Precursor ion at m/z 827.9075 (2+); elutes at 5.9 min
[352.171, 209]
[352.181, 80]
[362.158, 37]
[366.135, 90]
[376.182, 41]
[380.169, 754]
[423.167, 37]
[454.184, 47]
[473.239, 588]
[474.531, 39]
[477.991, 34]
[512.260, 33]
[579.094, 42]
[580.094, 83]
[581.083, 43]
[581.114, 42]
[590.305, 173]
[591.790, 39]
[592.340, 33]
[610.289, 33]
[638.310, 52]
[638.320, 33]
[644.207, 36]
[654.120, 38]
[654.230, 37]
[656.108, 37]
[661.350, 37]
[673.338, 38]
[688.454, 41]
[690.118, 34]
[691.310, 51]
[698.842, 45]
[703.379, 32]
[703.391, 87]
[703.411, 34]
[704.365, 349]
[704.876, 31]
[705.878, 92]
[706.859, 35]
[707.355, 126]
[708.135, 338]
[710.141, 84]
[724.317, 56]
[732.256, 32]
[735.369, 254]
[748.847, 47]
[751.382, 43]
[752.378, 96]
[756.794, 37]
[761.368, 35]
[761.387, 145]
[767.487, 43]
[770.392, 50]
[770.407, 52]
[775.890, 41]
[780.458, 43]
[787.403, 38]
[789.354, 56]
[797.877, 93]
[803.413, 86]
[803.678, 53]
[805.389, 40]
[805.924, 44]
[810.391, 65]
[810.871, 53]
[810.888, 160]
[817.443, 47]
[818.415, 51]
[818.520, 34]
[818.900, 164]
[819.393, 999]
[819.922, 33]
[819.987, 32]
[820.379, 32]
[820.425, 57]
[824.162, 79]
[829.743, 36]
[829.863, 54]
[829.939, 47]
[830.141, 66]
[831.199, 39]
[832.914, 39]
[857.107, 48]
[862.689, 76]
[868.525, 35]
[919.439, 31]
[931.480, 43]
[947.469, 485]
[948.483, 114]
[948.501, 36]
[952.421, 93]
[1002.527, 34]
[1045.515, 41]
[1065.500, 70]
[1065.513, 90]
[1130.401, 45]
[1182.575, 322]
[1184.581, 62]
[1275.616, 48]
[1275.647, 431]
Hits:
#1 ANGHPILNNNHPKND [99%]
Elemental formula: C69H107N25O23; Calculated monoisotopic mass: 1653.7972 Da; Precursor error: +2.0 ppm; Explained intensity: 53%; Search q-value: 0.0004; From protein: Ceramide synthase 2 (Cers2, Q924Z4); Position in protein: 366-380; Measured neutral mass: 1653.800 Da; Residues the ladder does not order: A1-N2, P5-I6
Fragment assignments:
- 819.393: prec-NH3^2
- 380.169: b_4
- 473.239: y_4
- 1275.647: y_11
- 704.365: b_13^2
- 1182.575: b_11
- 735.369: y_13^2
- 352.171: a_4
- 590.305: b_6
- 818.900: prec-H2O^2
- 761.387: b_14^2
- 752.378: b_14-H2O^2
- 952.421: y_8
- 1065.513: y_9
- 703.391: b_7
- 817.443: b_8
- 931.480: b_9
- 1045.515: b_10
- 376.182: y_3
- 591.790: b_11^2
- 362.158: b_4-H2O
- 706.859: y_12^2
- 610.289: y_5
- 638.320: y_11^2
- 820.379: y_7-H2O

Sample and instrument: Source organism: Mus musculus. Recorded for this sample: material: liver; extract: endogenous peptide extract. Measurement was carried out with no protease digestion. Spectra were acquired on timsTOF HT.